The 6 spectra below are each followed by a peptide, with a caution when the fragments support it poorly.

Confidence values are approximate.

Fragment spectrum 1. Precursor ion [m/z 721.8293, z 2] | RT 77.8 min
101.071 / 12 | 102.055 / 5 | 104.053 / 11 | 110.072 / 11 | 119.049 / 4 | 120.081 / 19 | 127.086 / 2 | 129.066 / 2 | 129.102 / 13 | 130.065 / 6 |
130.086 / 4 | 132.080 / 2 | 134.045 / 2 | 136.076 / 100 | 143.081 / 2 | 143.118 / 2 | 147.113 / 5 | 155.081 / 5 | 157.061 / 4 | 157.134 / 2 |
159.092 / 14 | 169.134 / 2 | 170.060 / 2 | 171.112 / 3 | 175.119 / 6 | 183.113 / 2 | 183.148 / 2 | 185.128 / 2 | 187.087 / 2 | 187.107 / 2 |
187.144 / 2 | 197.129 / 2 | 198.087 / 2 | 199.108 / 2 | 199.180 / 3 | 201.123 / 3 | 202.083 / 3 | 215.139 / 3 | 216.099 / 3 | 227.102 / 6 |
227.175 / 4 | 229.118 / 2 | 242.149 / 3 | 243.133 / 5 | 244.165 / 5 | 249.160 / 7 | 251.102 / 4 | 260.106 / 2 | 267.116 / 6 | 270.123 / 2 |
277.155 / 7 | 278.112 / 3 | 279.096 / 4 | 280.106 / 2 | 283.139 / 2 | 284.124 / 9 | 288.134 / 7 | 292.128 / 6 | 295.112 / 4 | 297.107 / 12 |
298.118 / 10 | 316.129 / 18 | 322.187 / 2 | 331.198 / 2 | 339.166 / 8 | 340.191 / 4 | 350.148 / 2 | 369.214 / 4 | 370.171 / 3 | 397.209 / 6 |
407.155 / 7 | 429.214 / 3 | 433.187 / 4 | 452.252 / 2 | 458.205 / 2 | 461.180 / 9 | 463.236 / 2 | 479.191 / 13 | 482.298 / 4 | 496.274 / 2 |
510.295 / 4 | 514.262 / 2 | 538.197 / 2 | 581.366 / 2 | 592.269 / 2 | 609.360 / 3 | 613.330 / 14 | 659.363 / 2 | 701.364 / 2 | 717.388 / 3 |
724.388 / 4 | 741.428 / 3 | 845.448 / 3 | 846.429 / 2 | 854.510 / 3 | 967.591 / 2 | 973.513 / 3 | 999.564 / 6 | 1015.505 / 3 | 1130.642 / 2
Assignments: y1+ +D = 134.045 | y2+ +Y = 297.107 | b2+ +GP = 155.081 | b3+ +E = 284.124 | b4+ +L = 397.209 | b5+ +L = 510.295 | b6+ +V = 609.360 | b7+ +D = 724.388 | b9+ +YQ = 1015.505 | y2-H2O+ = 279.096 | y4-H2O+ = 538.197 | a2+ = 127.086 | a4+ = 369.214 | a5+ = 482.298 | a6+ = 581.366 | int DYQ = 407.155 | Q immonium = 101.071 | E immonium = 102.055 | M immonium = 104.053 | Y immonium = 136.076
What it could be: {"GPELLVDYQMYD": "95%"}
Monoisotopic mass: 1441.6435 Da | Precursor mass error: +0.4 ppm

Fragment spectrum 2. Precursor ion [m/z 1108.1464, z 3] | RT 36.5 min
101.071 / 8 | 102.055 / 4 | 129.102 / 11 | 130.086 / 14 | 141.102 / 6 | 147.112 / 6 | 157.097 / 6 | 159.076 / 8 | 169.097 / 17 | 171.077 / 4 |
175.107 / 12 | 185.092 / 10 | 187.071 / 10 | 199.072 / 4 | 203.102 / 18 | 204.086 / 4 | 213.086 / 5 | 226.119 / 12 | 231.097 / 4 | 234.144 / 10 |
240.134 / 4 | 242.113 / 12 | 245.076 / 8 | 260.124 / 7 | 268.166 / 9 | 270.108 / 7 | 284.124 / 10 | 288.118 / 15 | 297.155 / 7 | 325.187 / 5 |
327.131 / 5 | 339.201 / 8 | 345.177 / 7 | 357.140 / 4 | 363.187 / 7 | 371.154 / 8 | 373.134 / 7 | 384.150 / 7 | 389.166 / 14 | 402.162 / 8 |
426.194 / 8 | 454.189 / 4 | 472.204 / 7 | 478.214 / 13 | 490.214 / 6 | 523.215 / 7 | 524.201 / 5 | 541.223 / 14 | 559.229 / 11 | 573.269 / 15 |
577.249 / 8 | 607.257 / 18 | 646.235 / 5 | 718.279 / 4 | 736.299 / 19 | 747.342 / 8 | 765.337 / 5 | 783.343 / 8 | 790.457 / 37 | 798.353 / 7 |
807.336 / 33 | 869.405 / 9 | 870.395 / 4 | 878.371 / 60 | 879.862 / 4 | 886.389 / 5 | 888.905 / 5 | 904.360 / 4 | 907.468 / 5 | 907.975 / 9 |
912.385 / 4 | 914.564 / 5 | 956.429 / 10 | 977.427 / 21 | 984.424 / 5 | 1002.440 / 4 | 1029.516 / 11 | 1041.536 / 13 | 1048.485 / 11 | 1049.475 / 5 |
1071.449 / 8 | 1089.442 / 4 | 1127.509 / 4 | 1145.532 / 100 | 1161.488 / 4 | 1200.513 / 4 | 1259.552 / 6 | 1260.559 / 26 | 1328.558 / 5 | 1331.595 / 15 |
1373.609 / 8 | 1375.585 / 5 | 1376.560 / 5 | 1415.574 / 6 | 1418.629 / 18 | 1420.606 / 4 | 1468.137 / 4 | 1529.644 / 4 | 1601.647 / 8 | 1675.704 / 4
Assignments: y1+ +K = 147.112 | y2+ +S = 234.144 | y3+ +E = 363.187 | y4+ +D = 478.214 | y5+ +E = 607.257 | y6+ +E = 736.299 | y7+ +A = 807.336 | y8+ +A = 878.371 | y10+ +AV = 1048.485 | y11+ +P = 1145.532 | y11++ = 573.269 | y12+ +D = 1260.559 | y13+ +A = 1331.595 | y14+ +S = 1418.629 | b2+ +TT = 203.102 | b3+ +G = 260.124 | b4+ +E = 389.166 | b5+ +T = 490.214 | b6+ +S = 577.249 | b10+ = 1002.440 | b21++ = 1089.442 | y1-H2O+ = 129.102 | y1-NH3+ = 130.086 | y3-H2O+ = 345.177 | y4-NH3++ = 231.097 | y15-NH3++ = 765.337 | b2-H2O+ = 185.092 | b3-H2O+ = 242.113 | b4-H2O+ = 371.154 | b5-H2O+ = 472.204 | b10-H2O+ = 984.424 | b17-H2O++ = 879.862 | a2+ = 175.107 | int PA-CO = 141.102 | int TG = 159.076 | int PA = 169.097 | int GE = 187.071 | int DP = 213.086 | int PQ = 226.119 | int ED = 245.076 | int PAV = 268.166 | int TGE-H2O = 270.108 | int ADP = 284.124 | int TGE = 288.118 | int PQA = 297.155 | int PAVA = 339.201 | int N[Deamidated]EQ = 373.134 | int QSAD = 402.162 | Q immonium = 101.071 | E immonium = 102.055
What it could be: {"TTGETSPQAEKEDSAN[Deamidated]EQSADPAVAAEEDESK": "70%"}

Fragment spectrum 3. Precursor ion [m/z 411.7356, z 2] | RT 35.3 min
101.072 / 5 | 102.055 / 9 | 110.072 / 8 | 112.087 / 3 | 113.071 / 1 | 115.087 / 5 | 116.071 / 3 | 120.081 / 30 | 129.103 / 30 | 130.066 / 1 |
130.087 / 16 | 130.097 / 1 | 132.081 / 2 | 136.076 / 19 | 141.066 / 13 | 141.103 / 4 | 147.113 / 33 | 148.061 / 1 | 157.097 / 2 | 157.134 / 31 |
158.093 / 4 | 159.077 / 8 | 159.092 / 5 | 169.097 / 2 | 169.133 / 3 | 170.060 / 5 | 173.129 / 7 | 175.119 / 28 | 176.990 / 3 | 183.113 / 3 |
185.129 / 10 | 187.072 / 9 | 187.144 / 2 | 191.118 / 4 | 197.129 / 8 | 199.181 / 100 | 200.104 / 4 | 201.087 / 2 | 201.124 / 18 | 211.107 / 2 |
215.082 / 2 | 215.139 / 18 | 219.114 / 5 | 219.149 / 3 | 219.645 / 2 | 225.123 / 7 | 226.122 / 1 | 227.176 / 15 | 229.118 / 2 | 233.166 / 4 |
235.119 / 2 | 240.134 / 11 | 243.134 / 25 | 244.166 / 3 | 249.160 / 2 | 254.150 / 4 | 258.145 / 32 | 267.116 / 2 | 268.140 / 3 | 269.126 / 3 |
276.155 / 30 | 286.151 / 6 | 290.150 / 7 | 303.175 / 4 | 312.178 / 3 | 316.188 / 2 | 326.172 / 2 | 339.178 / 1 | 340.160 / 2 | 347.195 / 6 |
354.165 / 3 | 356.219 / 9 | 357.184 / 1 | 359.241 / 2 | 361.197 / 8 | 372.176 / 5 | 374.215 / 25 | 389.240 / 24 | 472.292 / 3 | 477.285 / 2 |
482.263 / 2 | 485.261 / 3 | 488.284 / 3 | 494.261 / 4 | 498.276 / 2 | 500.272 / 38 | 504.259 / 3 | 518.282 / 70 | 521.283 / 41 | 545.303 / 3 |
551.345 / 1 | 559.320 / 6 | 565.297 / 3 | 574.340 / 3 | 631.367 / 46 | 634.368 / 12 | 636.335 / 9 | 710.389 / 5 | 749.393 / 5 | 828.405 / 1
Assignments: y1+ +K = 147.113 | y2+ +E = 276.155 | y3+ +A = 347.195 | y4+ +F = 494.261 | y5+ +A = 565.297 | y6+ +A = 636.335 | b2+ +AL = 185.129 | b6+ = 545.303 | y1-H2O+ = 129.103 | y1-NH3+ = 130.087 | y2-H2O+ = 258.145 | a2+ = 157.134 | int AAF = 290.150 | E immonium = 102.055 | F immonium = 120.081
What it could be: {"ALAAFAEK isolated at M+2": "99%"}
Monoisotopic mass: 819.4491 Da

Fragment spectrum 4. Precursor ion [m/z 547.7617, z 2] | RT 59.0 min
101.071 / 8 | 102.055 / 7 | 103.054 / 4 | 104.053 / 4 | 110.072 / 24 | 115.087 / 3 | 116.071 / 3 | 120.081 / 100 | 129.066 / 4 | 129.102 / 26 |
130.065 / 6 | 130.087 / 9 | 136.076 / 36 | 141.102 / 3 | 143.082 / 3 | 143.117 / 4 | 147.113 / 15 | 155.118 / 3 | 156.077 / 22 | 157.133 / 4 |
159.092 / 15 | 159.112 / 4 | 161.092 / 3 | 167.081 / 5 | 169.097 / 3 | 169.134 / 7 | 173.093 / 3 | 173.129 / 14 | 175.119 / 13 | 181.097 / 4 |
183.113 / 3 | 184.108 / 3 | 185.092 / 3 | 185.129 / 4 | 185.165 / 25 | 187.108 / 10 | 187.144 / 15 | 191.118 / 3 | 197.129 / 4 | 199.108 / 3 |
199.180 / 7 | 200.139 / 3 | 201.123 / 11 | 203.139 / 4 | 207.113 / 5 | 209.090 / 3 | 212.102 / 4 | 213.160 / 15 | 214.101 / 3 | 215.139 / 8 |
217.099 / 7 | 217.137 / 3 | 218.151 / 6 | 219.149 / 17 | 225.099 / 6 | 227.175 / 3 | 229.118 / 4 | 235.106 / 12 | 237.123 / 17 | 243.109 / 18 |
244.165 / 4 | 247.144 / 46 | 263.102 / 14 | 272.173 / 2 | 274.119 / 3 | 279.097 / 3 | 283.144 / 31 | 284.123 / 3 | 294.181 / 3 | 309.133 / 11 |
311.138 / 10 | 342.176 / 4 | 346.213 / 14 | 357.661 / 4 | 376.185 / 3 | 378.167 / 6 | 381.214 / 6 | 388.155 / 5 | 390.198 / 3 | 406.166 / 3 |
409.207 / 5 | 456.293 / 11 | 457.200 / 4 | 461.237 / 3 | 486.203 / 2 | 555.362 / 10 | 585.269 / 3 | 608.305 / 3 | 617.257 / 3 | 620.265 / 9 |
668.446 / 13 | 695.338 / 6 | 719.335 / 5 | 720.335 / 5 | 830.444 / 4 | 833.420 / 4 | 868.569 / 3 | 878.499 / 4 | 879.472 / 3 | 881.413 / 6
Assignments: y1+ +R = 175.119 | y6+ = 720.335 | y7+ +L = 833.420 | b5+ = 617.257 | a1+ = 101.071 | E immonium = 102.055 | M immonium = 104.053
What it could be: {"QMLDELMGR isolated at M+2": "20%", "DLLMM[Oxidation]PNDK isolated at M+2": "15%"}

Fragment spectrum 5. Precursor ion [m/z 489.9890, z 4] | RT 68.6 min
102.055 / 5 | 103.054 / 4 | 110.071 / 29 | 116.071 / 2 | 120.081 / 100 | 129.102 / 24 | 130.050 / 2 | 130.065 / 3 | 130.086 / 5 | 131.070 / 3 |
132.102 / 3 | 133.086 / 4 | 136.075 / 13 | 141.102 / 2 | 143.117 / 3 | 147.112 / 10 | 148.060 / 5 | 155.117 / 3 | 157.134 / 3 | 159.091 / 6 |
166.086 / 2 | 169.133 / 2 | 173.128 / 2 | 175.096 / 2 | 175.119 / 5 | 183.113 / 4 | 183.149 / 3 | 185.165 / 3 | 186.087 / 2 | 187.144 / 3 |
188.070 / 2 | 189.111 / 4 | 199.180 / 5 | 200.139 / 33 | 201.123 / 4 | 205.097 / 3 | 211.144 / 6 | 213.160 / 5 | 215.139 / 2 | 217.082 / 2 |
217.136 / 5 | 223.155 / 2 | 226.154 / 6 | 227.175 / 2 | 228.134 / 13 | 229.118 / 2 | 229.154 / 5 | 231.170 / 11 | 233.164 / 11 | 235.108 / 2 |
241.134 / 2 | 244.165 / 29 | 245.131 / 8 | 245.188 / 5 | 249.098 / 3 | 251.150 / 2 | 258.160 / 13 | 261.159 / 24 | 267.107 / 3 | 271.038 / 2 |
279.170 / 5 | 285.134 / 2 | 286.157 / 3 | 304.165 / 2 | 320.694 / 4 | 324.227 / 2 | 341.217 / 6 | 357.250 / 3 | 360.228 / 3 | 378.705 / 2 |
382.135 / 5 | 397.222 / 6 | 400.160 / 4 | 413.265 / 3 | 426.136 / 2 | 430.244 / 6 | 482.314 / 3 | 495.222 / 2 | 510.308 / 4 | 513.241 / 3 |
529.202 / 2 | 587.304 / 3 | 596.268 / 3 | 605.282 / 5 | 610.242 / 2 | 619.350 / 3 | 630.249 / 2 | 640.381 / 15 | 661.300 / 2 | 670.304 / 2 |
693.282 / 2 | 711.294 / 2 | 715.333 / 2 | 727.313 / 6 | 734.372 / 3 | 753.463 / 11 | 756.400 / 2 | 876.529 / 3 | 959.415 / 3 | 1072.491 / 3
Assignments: y1+ +K = 147.112 | y2+ +P = 244.165 | y3+ +I = 357.250 | y5+ +FD = 619.350 | y6+ +H = 756.400 | y6++ = 378.705 | b4+ = 529.202 | b9+ = 1072.491 | y1-H2O+ = 129.102 | y1-NH3+ = 130.086 | y2-H2O+ = 226.154 | a2+ = 235.108 | int N[Deamidated]EH = 382.135 | int HFD = 400.160 | int N[Deamidated]EHL = 495.222 | int HFDI = 513.241 | E immonium = 102.055 | H immonium = 110.071 | F immonium = 120.081
What it could be: {"FN[Deamidated]EHLDTLTEHFDIPK": "85%"}
Monoisotopic mass: 1955.9265 Da | Precursor mass error: +0.2 ppm

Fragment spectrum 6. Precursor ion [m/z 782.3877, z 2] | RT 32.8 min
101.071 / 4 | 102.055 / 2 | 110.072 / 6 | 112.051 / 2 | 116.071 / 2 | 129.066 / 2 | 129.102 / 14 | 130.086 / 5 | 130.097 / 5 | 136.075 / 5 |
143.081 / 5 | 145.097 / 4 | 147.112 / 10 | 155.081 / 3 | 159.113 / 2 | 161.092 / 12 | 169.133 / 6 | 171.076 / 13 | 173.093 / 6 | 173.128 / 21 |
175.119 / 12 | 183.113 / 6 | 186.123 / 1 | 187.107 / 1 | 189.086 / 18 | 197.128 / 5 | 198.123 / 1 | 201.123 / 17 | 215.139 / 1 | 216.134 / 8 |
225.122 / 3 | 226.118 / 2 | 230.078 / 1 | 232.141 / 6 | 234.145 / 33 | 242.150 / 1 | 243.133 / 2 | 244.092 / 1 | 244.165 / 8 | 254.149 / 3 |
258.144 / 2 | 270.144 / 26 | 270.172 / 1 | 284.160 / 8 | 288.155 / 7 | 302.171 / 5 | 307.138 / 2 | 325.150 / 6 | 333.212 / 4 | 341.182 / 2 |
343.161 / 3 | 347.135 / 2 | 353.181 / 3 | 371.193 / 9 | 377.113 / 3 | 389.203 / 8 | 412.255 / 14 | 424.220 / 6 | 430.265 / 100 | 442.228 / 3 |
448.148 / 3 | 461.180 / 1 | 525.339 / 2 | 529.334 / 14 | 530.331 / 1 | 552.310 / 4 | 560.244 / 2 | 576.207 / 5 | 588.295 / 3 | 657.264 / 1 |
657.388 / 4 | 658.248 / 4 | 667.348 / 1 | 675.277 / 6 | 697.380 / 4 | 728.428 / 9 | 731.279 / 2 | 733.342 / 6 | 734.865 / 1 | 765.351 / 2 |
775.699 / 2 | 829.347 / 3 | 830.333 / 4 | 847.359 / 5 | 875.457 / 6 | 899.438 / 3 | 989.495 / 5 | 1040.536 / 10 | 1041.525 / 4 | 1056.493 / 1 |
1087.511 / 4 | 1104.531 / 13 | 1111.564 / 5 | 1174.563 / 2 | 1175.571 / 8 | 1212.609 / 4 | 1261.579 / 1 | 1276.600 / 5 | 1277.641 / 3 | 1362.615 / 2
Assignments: y1+ +K = 147.112 | y2+ +S = 234.145 | y3+ +V = 333.212 | y4+ +P = 430.265 | y5+ +V = 529.334 | y6+ +Q = 657.388 | y7+ +A = 728.428 | y8+ +M[Oxidation] = 875.457 | y10+ +N[Deamidated]N = 1104.531 | y11+ +A = 1175.571 | b2+ +TS = 189.086 | b3+ +V = 288.155 | b4+ +T = 389.203 | y1-H2O+ = 129.102 | y1-NH3+ = 130.086 | y2-H2O+ = 216.134 | y4-H2O+ = 412.255 | y10-CH4SO+ = 1040.536 | y10-NH3+ = 1087.511 | y11-CH4SO+ = 1111.564 | b2-H2O+ = 171.076 | b3-H2O+ = 270.144 | b4-H2O+ = 371.193 | b5-H2O+ = 442.228 | a2+ = 161.092 | int TA-CO = 145.097 | int TA-H2O = 155.081 | int SV-CO = 159.113 | int VP-CO = 169.133 | int TA = 173.093 | int VT-CO = 173.128 | int VT-H2O = 183.113 | int SV = 187.107 | int VP = 197.128 | int VT = 201.123 | int N[Deamidated]N = 230.078 | int PVS = 284.160 | int M[Oxidation]AQ = 347.135 | int N[Deamidated]NM[Oxidation] = 377.113 | int AN[Deamidated]NM[Oxidation] = 448.148 | int NM[Oxidation]AQ = 461.180 | Q immonium = 101.071
What it could be: {"TSVTAN[Deamidated]NM[Oxidation]AQVPVSK": "85%", "TSVTANN[Deamidated]M[Oxidation]AQVPVSK": "10%"}
Monoisotopic mass: 1562.7610 Da | Precursor mass error: -0.1 ppm

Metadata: The material is from Drosophila melanogaster. The sample was digested using trypsin. Spectra from Q Exactive, fragmentation method HCD.